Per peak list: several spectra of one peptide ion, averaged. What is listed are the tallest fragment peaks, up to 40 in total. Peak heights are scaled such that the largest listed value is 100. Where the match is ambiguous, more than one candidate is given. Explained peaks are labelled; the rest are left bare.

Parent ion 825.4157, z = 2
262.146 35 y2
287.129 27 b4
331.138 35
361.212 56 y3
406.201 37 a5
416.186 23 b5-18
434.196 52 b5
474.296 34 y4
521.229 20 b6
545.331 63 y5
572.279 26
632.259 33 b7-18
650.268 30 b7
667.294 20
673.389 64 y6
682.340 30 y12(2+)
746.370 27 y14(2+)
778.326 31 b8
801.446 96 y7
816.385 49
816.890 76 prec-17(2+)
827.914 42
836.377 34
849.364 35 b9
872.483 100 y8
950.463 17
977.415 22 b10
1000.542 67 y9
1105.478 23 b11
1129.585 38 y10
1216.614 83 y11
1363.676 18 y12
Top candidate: SAGAFSEQAQQALVSR 0.99
Mods: none | Chemical formula: C69H112N22O25 | Calculated mass: 1648.8169 Da | Cleavages seen: 12 of 15 | Order taken from the database: S1-A2, G3-A4, S15-R16

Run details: In terms of species, the sample is from Zea mays. Fragment ions were generated by CID.